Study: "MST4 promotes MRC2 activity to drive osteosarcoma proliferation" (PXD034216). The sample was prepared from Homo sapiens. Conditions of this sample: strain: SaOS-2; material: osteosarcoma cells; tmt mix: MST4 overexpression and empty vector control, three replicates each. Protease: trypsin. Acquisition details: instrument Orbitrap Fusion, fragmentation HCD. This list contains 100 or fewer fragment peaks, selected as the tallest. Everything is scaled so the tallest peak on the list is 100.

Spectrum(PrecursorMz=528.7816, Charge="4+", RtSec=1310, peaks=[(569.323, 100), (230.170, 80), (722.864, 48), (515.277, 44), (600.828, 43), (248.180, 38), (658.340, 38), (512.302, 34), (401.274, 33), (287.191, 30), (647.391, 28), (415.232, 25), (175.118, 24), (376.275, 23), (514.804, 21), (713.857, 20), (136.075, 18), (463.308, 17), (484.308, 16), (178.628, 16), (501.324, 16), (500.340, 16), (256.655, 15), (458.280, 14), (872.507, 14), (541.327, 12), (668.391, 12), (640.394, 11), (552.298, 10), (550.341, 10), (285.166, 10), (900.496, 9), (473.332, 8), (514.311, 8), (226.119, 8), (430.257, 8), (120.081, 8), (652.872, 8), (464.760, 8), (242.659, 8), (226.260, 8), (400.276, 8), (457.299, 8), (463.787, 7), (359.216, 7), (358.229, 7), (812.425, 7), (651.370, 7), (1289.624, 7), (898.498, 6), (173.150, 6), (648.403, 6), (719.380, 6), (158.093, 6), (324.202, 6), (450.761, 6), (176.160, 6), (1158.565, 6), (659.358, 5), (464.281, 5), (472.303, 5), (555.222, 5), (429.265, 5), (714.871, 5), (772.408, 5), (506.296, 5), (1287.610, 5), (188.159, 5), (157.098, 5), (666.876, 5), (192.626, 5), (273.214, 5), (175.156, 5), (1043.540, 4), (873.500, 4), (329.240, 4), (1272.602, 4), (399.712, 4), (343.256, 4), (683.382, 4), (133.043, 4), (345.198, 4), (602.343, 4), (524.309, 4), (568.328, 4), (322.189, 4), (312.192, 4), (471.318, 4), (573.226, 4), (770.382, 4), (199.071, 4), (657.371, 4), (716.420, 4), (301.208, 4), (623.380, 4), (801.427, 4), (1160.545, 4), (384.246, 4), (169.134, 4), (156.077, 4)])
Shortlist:
1. [+229.1629]-GPQGVEDGDRPQPSSK[+229.1629] [99%]
Monoisotopic mass: 2111.1013 Da; Precursor error: -1.9 ppm; Precursor neutral mass: 2111.097 Da; Residues the ladder does not order: G8-D9, P11-Q12
Matched peaks: {"b4": 569.32, "tag ion": 230.17, "y11^2+": 722.86, "y9^2+": 600.83, "y10^2+": 658.34, "b3": 512.30, "b1": 287.19, "y4": 647.39, "y1": 376.28, "y7^2+": 514.80, "y11-H2O^2+": 713.86, "y2": 463.31, "a3": 484.31, "y6": 872.51, "a4": 541.33, "b5": 668.39, "a5": 640.39, "b4-NH3": 552.30, "y3": 550.34, "int(PQ)": 226.12, "b5-NH3": 651.37, "y4^2+": 324.20, "y7-NH3^2+": 506.30, "int(GV)": 157.10, "b2": 384.25}